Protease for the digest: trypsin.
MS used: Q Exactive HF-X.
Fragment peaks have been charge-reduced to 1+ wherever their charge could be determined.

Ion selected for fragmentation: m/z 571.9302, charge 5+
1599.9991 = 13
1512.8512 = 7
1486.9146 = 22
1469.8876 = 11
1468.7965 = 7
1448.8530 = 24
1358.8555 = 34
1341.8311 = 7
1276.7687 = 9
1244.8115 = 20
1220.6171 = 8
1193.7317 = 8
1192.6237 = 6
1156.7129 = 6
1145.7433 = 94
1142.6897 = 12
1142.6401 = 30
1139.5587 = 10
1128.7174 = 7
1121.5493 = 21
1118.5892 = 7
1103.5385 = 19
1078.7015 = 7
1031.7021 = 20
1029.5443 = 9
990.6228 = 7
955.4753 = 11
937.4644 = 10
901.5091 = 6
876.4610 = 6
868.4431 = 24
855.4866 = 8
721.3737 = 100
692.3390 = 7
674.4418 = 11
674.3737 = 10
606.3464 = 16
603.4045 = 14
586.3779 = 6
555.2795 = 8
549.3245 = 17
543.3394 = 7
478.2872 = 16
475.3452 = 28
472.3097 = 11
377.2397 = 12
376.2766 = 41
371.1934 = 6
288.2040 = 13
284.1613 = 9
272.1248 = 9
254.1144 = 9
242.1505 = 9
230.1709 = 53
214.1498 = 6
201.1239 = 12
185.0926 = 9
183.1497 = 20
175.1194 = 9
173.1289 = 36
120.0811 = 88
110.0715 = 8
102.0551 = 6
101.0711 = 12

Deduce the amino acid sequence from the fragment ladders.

The precursor has m/z 571.9302 and charge 5+, which gives a neutral mass of 2854.615 Da.

We read the y series from the C-terminus, starting from water plus a proton (19.018):
y1 376.2766: +357.2588 = K(+229.16)
y2 475.3452: +99.0686 = V
y3 603.4045: +128.0593 = Q
y4 674.4418: +71.0373 = A
y5 1031.7021: +357.2603 = K(+229.16)
y6 1145.7433: +114.0412 = N
y7 1244.8115: +99.0682 = V
y8 1358.8555: +114.0440 = N
y9 1486.9146: +128.0591 = Q
y10 1599.9991: +113.0845 = L/I
Step from the last y ion to MH+: 1255.62 = an open gap

Beginning at a proton (1.007), read the b ions from the N-terminus:
b1 377.2397: +376.2324 = F with the terminal +229.16
b2 478.2872: +101.0475 = T
b3 549.3245: +71.0373 = A
b4 606.3464: +57.0219 = G
b5 721.3737: +115.0273 = D
b6 868.4431: +147.0694 = F
b7 955.4753: +87.0322 = S

Between the cleavages of b 955.4753 and y 1599.9991, by the precursor mass: 301.15 = an open gap

Combined: [+229.1629]-FTAGDFS{301.15}LQNVNK[+229.1629]AQVK[+229.1629]. These steps give only the mass of each gap. L is written for L/I.

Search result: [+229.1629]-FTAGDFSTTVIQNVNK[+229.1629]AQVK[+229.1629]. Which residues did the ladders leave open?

The gap of 301.15 is TTV, calculated 301.164.
The peptide's calculated mass is 2854.616 Da.

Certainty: 0.99
Annotated peaks: 721.3737 is b5; 1145.7433 is y6; 120.0811 is Imm-F; 230.1709 is cleaved tag; 376.2766 is y1; 173.1289 is internal TV-CO; 1358.8555 is y8; 475.3452 is y2; 868.4431 is b6; 1486.9146 is y9; 1244.8115 is y7; 1031.7021 is y5; 549.3245 is b3; 606.3464 is b4; 478.2872 is b2; 603.4045 is y3; 1599.9991 is y10; 101.0711 is Imm-Q; 201.1239 is internal TV; 377.2397 is b1; 674.4418 is y4; 955.4753 is b7; 472.3097 is internal NK[+229.1629]; 1469.8876 is y9-NH3; 937.4644 is b7-H2O; 1139.5587 is b9-H2O; 242.1505 is internal IQ; 1128.7174 is y6-NH3; 1341.8311 is y8-NH3; 586.3779 is y3-NH3